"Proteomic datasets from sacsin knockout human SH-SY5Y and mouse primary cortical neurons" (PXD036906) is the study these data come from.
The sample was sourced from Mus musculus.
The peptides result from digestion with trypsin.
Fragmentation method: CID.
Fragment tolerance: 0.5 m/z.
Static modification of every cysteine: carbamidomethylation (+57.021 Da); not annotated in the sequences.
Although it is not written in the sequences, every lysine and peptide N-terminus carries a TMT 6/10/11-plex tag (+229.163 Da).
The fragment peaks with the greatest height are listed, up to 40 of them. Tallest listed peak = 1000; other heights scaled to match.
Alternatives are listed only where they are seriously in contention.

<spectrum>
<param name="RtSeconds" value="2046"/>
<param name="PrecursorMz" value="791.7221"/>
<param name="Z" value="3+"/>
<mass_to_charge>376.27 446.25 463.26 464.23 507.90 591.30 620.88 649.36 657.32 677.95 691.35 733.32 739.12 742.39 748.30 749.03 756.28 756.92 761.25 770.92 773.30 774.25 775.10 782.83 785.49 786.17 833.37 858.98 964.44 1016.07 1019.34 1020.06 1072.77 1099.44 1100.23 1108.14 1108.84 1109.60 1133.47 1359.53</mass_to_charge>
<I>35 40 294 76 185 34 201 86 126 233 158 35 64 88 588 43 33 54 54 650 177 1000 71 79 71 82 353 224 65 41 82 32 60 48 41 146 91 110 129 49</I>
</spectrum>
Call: SEANSN[Deamidated]GENPEKPGCPAR
Match confidence: 0.95
Could also be: none found
Calculated mass: 2372.1432 Da
Mass error: +0.5 ppm
Share of listed intensity explained: 42%
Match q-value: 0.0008
From protein: G protein-regulated inducer of neurite outgrowth 3 (Gprin3, Q8BWS5)
Protein positions: 156-173
Species: Mus musculus
Neutral mass: 2372.144 Da
Order not shown by the fragments: S1-E2, A3-N6, P10-E11, P13-C15, P16-R18
Interpreted peaks:
446.25,b2
507.90,y7²⁺
620.88,y9²⁺
657.32,y6
677.95,y10²⁺
733.32,y11-H2O²⁺
742.39,y11²⁺
770.92,y12²⁺
833.37,b6
858.98,b12²⁺
964.44,y16²⁺
1016.07,b15²⁺
1019.34,b8
1020.06,y17-H2O²⁺
1133.47,b9
1359.53,b11